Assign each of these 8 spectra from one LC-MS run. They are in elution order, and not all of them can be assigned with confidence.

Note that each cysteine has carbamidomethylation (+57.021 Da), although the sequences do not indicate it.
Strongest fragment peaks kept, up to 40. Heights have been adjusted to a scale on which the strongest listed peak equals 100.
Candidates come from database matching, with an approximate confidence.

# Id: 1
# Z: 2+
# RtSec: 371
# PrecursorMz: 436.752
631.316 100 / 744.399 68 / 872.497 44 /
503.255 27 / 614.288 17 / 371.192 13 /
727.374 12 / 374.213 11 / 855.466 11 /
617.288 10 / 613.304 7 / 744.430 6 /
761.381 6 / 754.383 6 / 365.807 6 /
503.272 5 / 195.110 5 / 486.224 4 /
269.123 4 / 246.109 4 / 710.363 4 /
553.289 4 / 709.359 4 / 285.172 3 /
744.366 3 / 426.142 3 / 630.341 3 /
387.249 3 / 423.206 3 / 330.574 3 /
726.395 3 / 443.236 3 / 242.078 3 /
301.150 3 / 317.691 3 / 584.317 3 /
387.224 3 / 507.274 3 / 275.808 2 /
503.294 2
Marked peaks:
internal-LQE 371.192
y3 374.213
y4-NH3 486.224
y4 503.255
b5-NH3 553.289
y5-H2O 613.304
y5-NH3 614.288
y5 631.316
y6-H2O 726.395
y6-NH3 727.374
y6 744.399
parent 872.497
Peptide call: KLQEAQR, probability 0.99

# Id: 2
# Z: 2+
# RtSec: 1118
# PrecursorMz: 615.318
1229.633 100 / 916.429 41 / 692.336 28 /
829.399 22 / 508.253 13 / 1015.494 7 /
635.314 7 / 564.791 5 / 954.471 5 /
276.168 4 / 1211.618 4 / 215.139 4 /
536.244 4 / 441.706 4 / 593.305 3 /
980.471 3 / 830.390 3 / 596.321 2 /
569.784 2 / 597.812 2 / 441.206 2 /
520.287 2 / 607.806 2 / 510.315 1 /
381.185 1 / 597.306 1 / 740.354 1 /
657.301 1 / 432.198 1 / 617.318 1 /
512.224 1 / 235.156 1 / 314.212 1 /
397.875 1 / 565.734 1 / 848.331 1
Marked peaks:
b2 215.139
y2 276.168
b3 314.212
internal-VSHG 381.185
y9++ 508.253
b5-H2O 520.287
y4 536.244
y10++ 564.791
y5-H2O 617.318
y5 635.314
y6 692.336
y7 829.399
y8 916.429
b9 954.471
y9 1015.494
parent 1229.633
Peptide call: TLVSHGVMETR, probability 0.99

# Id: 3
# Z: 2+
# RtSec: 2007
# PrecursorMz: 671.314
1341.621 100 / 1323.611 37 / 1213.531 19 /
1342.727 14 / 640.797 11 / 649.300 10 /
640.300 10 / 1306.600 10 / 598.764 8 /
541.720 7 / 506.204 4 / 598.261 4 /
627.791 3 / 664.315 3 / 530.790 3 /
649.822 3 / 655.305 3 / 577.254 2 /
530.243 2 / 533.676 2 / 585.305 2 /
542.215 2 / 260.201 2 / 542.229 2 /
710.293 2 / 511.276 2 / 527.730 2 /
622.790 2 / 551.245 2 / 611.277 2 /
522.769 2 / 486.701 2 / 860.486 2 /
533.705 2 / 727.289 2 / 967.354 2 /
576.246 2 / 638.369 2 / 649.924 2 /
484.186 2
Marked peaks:
parent 1341.621
Peptide call: ELLTYM[Oxidation]MGDPR, probability 0.35; or ELLTYMM[Oxidation]GDPR, probability 0.25; or other, probability 0.40
Positional isomers that this scan does not fully resolve.

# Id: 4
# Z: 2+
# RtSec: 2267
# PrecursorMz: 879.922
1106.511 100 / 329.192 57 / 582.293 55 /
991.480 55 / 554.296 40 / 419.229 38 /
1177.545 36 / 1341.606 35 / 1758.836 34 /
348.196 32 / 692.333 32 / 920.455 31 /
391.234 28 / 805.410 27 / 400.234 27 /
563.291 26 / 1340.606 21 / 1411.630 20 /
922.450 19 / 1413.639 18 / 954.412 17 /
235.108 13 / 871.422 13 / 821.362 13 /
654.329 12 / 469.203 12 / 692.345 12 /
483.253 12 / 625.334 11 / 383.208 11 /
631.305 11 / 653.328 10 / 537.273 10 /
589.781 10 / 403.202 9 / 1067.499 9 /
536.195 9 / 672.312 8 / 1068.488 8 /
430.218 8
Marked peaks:
b2 235.108
y3 329.192
b3 348.196
y4-NH3 383.208
a4 391.234
y4 400.234
b4 419.229
a5 554.296
y5 563.291
b5 582.293
a6 625.334
b6 653.328
y6 692.333
y7 805.410
y8 920.455
b9 954.412
y9 991.480
b10 1067.499
y10 1106.511
y11 1177.545
y12 1340.606
b12-H2O 1341.606
y13 1411.630
parent 1758.836
Peptide call: AYLAYADADIEYAPGR, probability 0.99

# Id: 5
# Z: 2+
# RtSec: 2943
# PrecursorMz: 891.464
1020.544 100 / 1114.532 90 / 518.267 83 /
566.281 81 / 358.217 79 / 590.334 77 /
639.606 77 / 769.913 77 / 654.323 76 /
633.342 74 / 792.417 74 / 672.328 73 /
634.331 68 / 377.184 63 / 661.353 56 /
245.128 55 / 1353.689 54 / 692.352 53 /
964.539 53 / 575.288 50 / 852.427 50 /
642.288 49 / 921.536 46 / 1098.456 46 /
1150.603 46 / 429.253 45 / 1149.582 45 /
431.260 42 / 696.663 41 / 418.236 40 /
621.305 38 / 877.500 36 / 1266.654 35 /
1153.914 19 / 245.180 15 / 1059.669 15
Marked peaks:
b2 245.128
b3 358.217
y4 418.236
b4 429.253
y11++ 575.288
y6 590.334
b6 633.342
y10 1020.544
y11 1149.582
y13 1353.689
Peptide call: LMLAGFEGPIYATAATR, probability 0.90

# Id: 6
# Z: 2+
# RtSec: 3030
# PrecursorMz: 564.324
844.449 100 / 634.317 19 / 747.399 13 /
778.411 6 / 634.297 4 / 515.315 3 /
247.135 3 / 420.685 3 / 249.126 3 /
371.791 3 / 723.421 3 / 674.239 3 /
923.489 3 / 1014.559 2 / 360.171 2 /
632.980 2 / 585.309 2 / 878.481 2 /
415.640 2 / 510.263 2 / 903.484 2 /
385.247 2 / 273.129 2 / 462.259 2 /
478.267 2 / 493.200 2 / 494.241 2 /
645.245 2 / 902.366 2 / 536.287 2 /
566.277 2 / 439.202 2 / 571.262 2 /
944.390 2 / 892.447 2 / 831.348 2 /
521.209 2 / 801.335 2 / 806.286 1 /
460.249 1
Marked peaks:
y5 634.317
y6 747.399
y7 844.449
y9 1014.559
Peptide call: LAVPLAAWMR, probability 0.90

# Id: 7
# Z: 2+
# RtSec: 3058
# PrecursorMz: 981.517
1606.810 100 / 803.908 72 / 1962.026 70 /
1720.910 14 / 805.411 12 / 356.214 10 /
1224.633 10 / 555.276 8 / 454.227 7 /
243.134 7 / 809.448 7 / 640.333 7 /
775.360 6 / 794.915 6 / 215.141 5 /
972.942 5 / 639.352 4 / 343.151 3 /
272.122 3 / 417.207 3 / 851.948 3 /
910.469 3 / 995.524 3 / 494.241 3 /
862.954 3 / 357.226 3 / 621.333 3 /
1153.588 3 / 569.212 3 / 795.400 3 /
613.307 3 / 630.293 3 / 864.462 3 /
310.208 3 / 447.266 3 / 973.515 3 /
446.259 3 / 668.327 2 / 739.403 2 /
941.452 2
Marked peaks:
a2 215.141
b2 243.134
b3 356.214
y4 446.259
internal-PGEVA 454.227
internal-PGEVAT 555.276
b6-H2O 621.333
y15-H2O++ 794.915
y15-NH3++ 795.400
y15++ 803.908
b8 809.448
y16-NH3++ 851.948
y8 995.524
y10 1153.588
y11 1224.633
y15 1606.810
parent 1962.026
Peptide call: ELLPGEVATGYTWVGELK, probability 0.90

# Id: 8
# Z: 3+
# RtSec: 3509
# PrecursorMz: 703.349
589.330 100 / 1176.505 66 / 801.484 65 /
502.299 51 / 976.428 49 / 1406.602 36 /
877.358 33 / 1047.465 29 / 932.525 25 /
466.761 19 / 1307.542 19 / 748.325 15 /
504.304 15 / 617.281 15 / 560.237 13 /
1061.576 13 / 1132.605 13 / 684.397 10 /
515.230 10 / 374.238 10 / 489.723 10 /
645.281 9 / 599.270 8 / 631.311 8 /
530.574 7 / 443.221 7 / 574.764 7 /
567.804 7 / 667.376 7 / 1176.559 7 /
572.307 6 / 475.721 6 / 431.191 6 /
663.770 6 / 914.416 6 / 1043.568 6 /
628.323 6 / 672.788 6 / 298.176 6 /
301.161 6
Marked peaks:
y3 374.238
y9++ 466.761
y5 502.299
y6-NH3 572.307
y6 589.330
b6-H2O 599.270
b6 617.281
y7-H2O 684.397
b7 748.325
y8 801.484
b8 877.358
y9 932.525
b9 976.428
y10-H2O 1043.568
b10 1047.465
y10 1061.576
y11 1132.605
b11 1176.505
b12 1307.542
b13 1406.602
Peptide call: VTDEATMEVAEMVLSGAINK, probability 0.99

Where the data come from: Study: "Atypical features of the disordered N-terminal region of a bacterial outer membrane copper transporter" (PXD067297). The sample derives from Caulobacter vibrioides NA1000. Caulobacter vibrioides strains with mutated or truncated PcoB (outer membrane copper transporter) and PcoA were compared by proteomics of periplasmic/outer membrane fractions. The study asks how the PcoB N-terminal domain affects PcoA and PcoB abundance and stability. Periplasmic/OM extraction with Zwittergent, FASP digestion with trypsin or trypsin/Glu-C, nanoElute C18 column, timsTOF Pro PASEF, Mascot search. Recorded for this sample: strain: NA1000; medium: PYE. Proteins were proteolysed with trypsin. Data were collected on timsTOF Pro.